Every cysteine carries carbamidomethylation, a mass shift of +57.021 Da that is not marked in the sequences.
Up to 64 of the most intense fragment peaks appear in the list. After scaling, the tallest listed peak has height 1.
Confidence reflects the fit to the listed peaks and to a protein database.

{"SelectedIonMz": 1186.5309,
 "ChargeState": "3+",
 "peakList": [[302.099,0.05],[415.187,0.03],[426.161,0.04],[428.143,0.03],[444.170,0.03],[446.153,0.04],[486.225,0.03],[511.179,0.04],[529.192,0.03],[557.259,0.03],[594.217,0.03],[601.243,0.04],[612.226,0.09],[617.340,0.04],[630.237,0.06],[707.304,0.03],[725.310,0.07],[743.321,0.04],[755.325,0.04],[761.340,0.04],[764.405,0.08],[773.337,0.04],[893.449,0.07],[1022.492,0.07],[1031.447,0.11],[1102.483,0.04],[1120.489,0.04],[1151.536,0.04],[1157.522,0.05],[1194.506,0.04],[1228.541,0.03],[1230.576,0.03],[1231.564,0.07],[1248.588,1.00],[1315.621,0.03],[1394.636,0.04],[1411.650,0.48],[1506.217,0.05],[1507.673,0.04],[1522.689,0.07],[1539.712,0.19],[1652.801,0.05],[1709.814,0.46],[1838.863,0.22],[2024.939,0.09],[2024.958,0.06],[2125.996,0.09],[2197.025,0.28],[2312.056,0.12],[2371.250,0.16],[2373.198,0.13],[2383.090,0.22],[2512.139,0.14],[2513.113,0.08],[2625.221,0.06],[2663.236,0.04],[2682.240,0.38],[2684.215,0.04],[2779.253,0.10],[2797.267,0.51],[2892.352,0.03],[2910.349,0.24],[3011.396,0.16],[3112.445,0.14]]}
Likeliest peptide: GEDGSTTIDGLEADATWEGLQYPEEEFRQDAK
How sure: firm, 99%
Also possible: none found
Modifications: none
Formula: C152H225N39O60
Calculated mass: 3556.5754 Da
Precursor mass error: -1.3 ppm
Share of listed intensity explained: 80%
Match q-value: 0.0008
Precursor neutral mass: 3556.571 Da
Order not fixed by the main ion series: G1-D3, G4-S5, R28-K32
Ions assigned: y5 = 617.340; y6 +F = 764.405; y7 +E = 893.449; y8 +E = 1022.492; y9 +E = 1151.536; y10 +P = 1248.588; y11 +Y = 1411.650; y12 +Q = 1539.712; y13 +L = 1652.801; y14 +G = 1709.814; y15 +E = 1838.863; y16 +W = 2024.939; y17 +T = 2125.996; y18 +A = 2197.025; y19 +D = 2312.056; y20 +A = 2383.090; y21 +E = 2512.139; y22 +L = 2625.221; y23 +G = 2682.240; y24 +D = 2797.267; y25 +I = 2910.349; y26 +T = 3011.396; y27 +T = 3112.445; b3 +GED = 302.099; b5 +GS = 446.153; b8 +TTI = 761.340; y10-H2O = 1230.576; y10-NH3 = 1231.564; y11-NH3 = 1394.636; y12-NH3 = 1522.689; y24-H2O = 2779.253; y25-H2O = 2892.352; b5-H2O = 428.143; b6-H2O = 529.192; b7-H2O = 630.237; b8-H2O = 743.321; b13-H2O = 1228.541; internal DGLE = 415.187

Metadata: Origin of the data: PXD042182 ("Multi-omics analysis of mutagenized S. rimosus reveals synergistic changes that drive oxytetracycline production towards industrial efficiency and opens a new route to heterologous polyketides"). Sampled organism(s): Streptomyces rimosus subsp. rimosus. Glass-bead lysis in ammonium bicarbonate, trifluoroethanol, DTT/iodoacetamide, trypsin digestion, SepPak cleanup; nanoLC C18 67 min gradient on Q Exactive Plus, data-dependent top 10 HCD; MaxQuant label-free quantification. Sample conditions: material: cells. Proteolytic enzyme: trypsin. Fragment peaks have been charge-reduced to 1+ wherever their charge could be determined.